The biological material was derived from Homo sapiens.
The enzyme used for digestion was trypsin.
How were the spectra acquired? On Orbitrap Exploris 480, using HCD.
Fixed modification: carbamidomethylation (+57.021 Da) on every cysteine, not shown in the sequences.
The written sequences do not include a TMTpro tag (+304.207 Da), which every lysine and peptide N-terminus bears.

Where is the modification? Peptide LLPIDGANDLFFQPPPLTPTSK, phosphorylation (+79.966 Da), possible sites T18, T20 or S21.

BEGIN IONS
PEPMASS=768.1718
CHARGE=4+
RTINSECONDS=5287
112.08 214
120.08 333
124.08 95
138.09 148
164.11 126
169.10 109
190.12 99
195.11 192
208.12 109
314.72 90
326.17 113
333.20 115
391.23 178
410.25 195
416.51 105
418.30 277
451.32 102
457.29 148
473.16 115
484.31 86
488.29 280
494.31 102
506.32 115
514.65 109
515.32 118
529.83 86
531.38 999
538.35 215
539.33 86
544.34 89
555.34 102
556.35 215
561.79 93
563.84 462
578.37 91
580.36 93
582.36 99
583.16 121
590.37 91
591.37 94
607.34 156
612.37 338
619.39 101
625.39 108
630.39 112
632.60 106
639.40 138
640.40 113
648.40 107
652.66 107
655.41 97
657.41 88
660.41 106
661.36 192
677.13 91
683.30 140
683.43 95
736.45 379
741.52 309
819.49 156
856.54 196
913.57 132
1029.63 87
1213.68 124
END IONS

The peptide is LLPIDGANDLFFQPPPLT(+79.97)PTSK, with the modification on T18. On the basis of y3 at 639.40 and y4 at 736.45, the site that fits is T18, not T20. y2 at 538.35, y3 at 639.40 and y4 at 736.45 can be explained by T18 but not by S21.

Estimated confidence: confident
Annotation: y1 = 451.32; y2 = 538.35; y3 = 639.40; y4 = 736.45; y9^2+ = 661.36; b1 = 418.30; b2 = 531.38; b4 = 741.52; b5 = 856.54; b6 = 913.57; b9 = 1213.68; y5-H3PO4 = 819.49; y5-H3PO4^2+ = 410.25; y7-H3PO4 = 1029.63; y7-H3PO4^2+ = 515.32; y8-H3PO4^2+ = 563.84; y9-H3PO4^2+ = 612.37; internal PP = 195.11; internal PID = 326.17; immonium F = 120.08